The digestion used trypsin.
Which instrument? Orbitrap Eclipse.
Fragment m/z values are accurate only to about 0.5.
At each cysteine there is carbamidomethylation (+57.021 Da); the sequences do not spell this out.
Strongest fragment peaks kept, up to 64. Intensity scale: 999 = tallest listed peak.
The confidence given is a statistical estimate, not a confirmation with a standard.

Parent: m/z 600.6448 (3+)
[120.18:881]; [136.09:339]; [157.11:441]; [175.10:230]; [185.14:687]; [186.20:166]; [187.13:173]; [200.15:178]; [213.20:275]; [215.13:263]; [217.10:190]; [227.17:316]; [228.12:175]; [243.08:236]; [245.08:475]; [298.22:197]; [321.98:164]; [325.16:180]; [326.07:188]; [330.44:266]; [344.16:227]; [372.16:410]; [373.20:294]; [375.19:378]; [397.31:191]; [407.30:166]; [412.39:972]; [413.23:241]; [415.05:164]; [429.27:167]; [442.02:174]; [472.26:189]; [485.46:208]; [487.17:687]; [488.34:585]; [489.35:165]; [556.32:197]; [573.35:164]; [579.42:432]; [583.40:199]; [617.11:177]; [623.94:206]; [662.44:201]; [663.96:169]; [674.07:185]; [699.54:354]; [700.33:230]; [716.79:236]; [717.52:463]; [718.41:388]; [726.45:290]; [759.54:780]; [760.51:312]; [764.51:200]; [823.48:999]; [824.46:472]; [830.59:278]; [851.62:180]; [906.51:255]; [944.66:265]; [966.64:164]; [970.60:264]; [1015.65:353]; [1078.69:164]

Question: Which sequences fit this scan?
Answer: QVTLAM[Oxidation]GLFPFSM[Oxidation]LGR
Confidence: firm

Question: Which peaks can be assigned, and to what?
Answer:
| m/z | ion |
|---|---|
| 175.10 | y1 |
| 579.42 | y5 |
| 726.45 | y6 |
| 823.48 | y7 |
| 412.39 | y7^2 |
| 970.60 | y8 |
| 717.52 | b7 |
| 830.59 | b8 |
| 200.15 | a2 |
| 485.46 | a5 |
| 120.18 | imm. F |
| 824.46 | y7 M+1 |

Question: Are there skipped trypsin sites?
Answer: No missed sites.

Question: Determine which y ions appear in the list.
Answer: y1, y5, y6, y7 and y8.

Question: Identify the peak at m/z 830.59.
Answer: m/z 830.59 is due to b8, that is, the first 8 residues (QVTLAMGL), charge 1+.